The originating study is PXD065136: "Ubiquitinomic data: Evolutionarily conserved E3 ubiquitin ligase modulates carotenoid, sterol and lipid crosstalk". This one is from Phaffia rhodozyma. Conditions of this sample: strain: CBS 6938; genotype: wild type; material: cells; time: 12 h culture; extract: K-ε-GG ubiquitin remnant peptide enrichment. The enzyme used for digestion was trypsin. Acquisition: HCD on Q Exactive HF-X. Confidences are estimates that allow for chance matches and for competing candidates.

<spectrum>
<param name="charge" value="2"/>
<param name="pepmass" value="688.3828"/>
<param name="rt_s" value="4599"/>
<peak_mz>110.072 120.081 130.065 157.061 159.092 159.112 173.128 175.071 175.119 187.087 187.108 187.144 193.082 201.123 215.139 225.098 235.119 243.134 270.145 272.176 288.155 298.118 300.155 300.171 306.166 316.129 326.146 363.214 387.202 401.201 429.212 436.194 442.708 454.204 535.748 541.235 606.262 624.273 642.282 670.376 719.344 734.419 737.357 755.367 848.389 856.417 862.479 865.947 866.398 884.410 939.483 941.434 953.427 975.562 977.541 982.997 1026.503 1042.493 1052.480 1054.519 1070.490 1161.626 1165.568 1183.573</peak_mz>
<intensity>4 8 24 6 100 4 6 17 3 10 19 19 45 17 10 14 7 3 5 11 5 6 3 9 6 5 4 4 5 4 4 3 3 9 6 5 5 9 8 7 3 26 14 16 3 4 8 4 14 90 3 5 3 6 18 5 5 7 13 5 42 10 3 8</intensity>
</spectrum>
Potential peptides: {"TLGELQPSYVIR": "90%"}
Formula: C62H102N16O19
Monoisotopic mass: 1374.7507 Da
Bond coverage: 5 of 11
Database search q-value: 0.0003
Precursor neutral mass: 1374.751 Da
Order not fixed by the main ion series: T1-L2, G3-E4, P7-I11
Assignments:
y1 175.119
y6 734.419
y7 862.479
y8 975.562
y10 1161.626
b2 215.139
b4 401.201
a2 187.144